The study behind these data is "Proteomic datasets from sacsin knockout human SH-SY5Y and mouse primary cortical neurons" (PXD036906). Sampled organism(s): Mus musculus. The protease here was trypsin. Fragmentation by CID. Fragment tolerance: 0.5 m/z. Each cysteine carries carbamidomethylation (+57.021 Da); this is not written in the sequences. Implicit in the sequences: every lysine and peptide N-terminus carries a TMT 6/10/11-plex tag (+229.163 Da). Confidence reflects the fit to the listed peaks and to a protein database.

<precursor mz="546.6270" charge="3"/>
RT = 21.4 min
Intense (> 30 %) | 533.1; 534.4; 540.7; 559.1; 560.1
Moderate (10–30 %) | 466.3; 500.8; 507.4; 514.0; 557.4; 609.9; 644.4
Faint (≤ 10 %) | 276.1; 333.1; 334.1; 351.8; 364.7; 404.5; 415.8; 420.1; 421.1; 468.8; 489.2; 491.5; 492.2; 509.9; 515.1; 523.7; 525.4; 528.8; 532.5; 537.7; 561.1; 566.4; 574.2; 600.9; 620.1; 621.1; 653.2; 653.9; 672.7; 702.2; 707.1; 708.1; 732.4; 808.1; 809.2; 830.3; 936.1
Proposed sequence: ATTAQQTSLSSGTR
Assignment confidence: 0.99
Elemental formula: C63[13C]4H117N20[15N]O26; Calculated mass: 1636.8583 Da; Matched intensity: 57%; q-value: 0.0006; Residues whose order the peaks leave open: A1-A4, Q6-T7, G12-T13
Fragment ions: 540.7 is precursor-H2O 3+ | 533.1 is y10 2+ | 557.4 is b9-H2O 2+ | 507.4 is y5 | 500.8 is b8-H2O 2+ | 609.9 is b10 2+ or y12-H2O 2+ | 466.3 is b7 2+ | 644.4 is b11-H2O 2+ | 333.1 is y3 | 509.9 is b8 2+ | 566.4 is b9 2+ | 620.1 is y6 | 420.1 is y4 | 653.2 is b11 2+ | 672.7 is b12-H2O 2+ | 732.4 is b13 2+ | 621.1 is y6 M+1 | 600.9 is b10-H2O 2+ | 468.8 is y9 2+ | 421.1 is y4 M+1